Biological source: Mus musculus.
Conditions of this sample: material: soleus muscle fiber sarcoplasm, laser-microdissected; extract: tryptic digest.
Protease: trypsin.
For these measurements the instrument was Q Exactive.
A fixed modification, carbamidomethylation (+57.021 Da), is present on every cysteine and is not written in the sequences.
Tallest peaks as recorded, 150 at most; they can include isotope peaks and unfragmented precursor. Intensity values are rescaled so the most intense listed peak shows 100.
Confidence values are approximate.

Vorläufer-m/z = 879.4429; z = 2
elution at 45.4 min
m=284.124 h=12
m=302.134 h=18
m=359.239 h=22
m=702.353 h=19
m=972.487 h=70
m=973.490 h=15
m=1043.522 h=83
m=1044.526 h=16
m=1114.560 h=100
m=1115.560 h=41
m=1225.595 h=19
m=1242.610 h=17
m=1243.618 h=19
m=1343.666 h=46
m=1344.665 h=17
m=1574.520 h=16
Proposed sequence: VSDLTQAANK(fo)NNDALR
Conf.: good
Elemental formula: C71H120N24O28
Monoisotopic mass: 1756.8704 Da
Precursor error: +0.5 ppm
Bonds covered: 8 of 15
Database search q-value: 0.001
Protein: Desmin (Des, P31001)
Location: 299-314
Neutral mass: 1756.871 Da
Order taken from the database: V1-D3, N9-K10, N11-D13, A14-R16
Assigned peaks:
359.24,y3
702.35,y6
972.49,y8
1043.52,y9
1114.56,y10
1242.61,y11
1343.67,y12
302.13,b3
1225.60,y11-NH3
284.12,b3-H2O
973.49,y8 13C
1044.53,y9 13C
1115.56,y10 13C
1243.62,y11 13C
1344.67,y12 13C